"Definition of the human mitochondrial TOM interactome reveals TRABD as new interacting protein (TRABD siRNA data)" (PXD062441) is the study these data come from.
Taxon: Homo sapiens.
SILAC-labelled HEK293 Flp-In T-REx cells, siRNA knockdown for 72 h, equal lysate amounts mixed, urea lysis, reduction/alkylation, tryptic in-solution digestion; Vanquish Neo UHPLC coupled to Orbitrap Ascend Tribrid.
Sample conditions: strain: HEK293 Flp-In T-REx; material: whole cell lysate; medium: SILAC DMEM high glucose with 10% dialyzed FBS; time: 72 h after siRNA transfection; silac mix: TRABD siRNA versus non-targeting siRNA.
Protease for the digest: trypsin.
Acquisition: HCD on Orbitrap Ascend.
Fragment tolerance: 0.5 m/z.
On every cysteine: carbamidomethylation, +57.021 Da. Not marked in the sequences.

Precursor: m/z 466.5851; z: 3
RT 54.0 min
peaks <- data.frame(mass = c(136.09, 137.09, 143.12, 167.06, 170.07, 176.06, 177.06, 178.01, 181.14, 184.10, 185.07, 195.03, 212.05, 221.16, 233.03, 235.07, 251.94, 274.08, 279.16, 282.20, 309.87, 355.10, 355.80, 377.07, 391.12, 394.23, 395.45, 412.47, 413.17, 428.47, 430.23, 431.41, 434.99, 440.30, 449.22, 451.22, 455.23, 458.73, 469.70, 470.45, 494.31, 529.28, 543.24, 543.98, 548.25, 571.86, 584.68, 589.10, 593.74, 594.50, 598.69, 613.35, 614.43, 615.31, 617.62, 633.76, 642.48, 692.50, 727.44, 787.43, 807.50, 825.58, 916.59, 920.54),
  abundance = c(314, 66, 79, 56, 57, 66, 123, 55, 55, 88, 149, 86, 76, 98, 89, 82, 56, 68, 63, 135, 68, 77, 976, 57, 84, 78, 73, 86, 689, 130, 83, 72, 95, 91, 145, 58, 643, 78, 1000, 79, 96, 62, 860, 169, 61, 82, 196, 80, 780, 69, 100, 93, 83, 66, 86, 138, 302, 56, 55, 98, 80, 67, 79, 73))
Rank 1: NPTFLDYVR[Label:13C(6)15N(4)]PR[Label:13C(6)15N(4)] (0.99)
Formula: C51[13C]12H96N10[15N]8O17
Theoretical neutral mass: 1396.7366 Da
Precursor error: -2.3 ppm
Matched intensity: 56%
Bond coverage: 8 of 10
Protein: Sterol O-acyltransferase 1 (SOAT1, P35610)
Taxon: Homo sapiens
Order not shown by the fragments: Y7-R9
Ion assignments: Y immonium at 136.09, y1-18 at 167.06, a2 at 184.10, y1 at 185.07, b2-17 at 195.03, b2 at 212.05, y2 at 282.20, y5(2+) at 355.80, y6(2+) at 413.17, y3-18 at 430.23, y7(2+) at 469.70, y4-18 at 529.28, y8(2+) at 543.24, y9(2+) at 593.74, y10(2+) at 642.48, y6 at 825.58, y7-18 at 920.54